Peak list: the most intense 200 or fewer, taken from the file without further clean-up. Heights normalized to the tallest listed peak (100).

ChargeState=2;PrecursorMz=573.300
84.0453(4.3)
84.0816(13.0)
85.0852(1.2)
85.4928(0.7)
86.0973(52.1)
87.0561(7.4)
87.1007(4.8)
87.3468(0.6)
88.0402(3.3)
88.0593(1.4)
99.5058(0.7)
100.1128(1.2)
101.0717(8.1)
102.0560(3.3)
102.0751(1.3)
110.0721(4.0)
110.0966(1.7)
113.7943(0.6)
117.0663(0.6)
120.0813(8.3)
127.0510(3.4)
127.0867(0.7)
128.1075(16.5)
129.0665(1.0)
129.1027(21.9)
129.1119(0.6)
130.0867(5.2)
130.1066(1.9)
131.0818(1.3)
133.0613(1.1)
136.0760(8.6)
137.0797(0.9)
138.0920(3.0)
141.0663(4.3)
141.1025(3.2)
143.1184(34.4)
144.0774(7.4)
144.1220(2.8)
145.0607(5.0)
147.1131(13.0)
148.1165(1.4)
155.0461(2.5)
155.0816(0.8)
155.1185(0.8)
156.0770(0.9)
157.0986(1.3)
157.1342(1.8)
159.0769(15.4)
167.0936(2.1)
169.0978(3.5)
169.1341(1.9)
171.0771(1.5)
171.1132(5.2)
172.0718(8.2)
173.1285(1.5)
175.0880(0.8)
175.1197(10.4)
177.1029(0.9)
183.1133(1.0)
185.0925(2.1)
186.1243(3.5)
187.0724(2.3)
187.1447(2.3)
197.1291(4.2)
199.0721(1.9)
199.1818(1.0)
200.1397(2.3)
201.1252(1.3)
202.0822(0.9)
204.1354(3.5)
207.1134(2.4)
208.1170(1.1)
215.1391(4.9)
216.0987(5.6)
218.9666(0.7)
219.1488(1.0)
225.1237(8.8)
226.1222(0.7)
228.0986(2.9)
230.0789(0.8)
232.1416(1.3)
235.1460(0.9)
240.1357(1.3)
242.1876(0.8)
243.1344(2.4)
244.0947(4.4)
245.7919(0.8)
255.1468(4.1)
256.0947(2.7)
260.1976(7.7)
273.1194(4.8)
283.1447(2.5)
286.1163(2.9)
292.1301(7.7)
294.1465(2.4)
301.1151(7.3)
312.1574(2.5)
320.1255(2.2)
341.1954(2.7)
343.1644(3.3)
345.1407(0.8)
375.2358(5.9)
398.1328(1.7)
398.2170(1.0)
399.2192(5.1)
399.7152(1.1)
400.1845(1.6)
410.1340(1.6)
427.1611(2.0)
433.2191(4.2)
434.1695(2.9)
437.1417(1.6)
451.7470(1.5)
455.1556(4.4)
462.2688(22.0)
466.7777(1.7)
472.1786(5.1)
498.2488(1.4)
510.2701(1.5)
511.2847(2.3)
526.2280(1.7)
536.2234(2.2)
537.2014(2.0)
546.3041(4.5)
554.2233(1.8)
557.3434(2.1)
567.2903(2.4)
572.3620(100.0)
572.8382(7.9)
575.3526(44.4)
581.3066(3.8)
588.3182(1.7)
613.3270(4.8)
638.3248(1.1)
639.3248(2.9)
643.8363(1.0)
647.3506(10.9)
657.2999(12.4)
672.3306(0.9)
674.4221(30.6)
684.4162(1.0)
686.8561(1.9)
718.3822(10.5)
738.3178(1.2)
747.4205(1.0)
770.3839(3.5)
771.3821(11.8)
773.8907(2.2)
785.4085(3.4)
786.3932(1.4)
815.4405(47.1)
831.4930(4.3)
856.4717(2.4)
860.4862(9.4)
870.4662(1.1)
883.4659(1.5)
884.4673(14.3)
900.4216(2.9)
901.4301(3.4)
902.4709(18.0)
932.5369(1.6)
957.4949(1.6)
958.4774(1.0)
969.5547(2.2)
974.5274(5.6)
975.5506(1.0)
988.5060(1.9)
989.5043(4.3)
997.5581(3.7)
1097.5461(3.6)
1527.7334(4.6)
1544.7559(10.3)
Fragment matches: {"175.1197": "y1", "375.2358": "y3", "462.2688": "y4", "575.3526": "y5", "674.4221": "y6", "860.4862": "y7", "974.5274": "y8", "172.0718": "b2", "286.1163": "b3", "472.1786": "b4", "557.3434": "y5-H2O", "957.4949": "y8-NH3", "155.0461": "b2-NH3", "455.1556": "b4-NH3", "554.2233": "b5-NH3", "144.0774": "a2", "400.1845": "internal NE[Carbamidomethyl]V", "86.0973": "imm(L/I)", "87.0561": "imm(N)", "87.1007": "imm(L/I) 13C"}
Ranked matches:
#1 GNNE[Carbamidomethyl]VLSSLR (90%)
Modifications: carbamidomethylation on E4
Chemical formula: C46H80N16O18
Theoretical neutral mass: 1144.5837 Da
Organism: Flavobacterium johnsoniae
Observed mass: 1144.585 Da

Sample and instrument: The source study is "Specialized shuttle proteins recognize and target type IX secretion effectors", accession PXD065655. Sample origin: Flavobacterium johnsoniae. Sample details: strain: CJ1827 (streptomycin-resistant derivative of ATCC 17061); material: cell lysate; medium: Casitone Yeast Extract (CYE); extract: anti-GFP co-immunoprecipitation after DSSO cross-linking. Proteins were cut into peptides with trypsin. Instrument of acquisition: Q Exactive Plus. Fragments with a clear isotope pattern were recalculated as singly charged ions.